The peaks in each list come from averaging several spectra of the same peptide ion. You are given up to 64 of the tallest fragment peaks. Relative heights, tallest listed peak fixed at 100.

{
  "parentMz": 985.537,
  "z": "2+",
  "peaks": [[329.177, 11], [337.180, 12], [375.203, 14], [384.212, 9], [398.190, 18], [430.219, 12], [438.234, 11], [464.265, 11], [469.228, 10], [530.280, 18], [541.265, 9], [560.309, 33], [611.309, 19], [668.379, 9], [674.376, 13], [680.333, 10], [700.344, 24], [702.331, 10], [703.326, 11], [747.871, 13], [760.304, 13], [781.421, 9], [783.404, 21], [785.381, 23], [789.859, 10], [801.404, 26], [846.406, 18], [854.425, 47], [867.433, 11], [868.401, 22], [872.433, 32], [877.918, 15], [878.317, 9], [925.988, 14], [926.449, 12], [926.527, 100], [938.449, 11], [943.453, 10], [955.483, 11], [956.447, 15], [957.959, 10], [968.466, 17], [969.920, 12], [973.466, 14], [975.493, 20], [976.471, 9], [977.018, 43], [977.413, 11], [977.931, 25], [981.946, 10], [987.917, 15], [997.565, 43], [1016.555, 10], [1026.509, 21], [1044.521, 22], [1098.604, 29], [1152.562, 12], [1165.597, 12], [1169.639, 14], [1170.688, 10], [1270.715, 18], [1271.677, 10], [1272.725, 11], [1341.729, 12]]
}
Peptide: AVASSAAAATATAPGLVAAGVSR, good
Mods: none | Molecular formula: C83H144N26O29 | Calculated mass: 1969.0593 Da | Bonds covered: 8 of 22 | Stretches of unproven order: A1-S4, S5-A8, P14-V17, A18-R23
Peak annotations: 560.31 y6+, 926.53 y10+, 997.57 y11+ +A, 1098.60 y12+ +T, 1169.64 y13+ +A, 1270.72 y14+ +T, 1341.73 y15+ +A, 329.18 b4+, 700.34 b9+, 801.40 b10+ +T, 872.43 b11+ +A, 973.47 b12+ +T, 1044.52 b13+ +A, 398.19 b5-H2O+, 469.23 b6-H2O+, 611.31 b8-H2O+, 783.40 b10-H2O+, 854.43 b11-H2O+, 955.48 b12-H2O+, 1026.51 b13-H2O+, 977.02 parent-NH3++

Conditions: Taxon: Zea mays. Fragmentation method: CID.